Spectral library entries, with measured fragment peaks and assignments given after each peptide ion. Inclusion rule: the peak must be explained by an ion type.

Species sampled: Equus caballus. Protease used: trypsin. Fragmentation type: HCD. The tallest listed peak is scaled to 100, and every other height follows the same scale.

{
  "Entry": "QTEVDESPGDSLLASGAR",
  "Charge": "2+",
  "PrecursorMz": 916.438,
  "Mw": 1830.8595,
  "MZ": [1473.715,1374.656,1241.609,1130.578,1043.548,907.432,889.466,774.447,574.331,556.228,555.242,461.247,441.197,440.214,390.209,359.155,344.145,342.129,341.146,270.109,231.098,230.113,213.087,212.102,185.092,175.119],
  "ab": [14,38,5,52,100,4,5,44,12,5,14,15,7,14,16,7,4,19,19,5,4,19,14,19,15,7],
  "annotation": ["y15","y14","y13-H2O","y12","y11","prec-H2O 2+","y9","y8","y6","b5-NH3","b5-H2O","y5","b4-NH3","b4-H2O","y4","b3","int. EVD","b3-NH3","b3-H2O","int. PGD","int. TE","b2","b2-NH3","b2-H2O","int. SP","y1"]
}
Match confidence: almost certain, 99%

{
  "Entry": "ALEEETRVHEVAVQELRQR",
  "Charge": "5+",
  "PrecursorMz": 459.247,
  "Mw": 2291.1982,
  "MZ": [703.366,660.354,617.342,614.346,574.322,549.821,541.304,500.290,464.773,455.584,415.235,286.685,185.127,175.119,157.134],
  "ab": [59,66,21,52,53,66,11,72,13,13,18,50,12,56,100],
  "annotation": ["y17 3+","y16 3+","y15 3+","y10 2+","y14 3+","y9 2+","y9-NH3 2+","y8 2+","y7 2+","y11 3+","y6 2+","y4 2+","b2","y1","a2"]
}
Match confidence: almost certain, 99%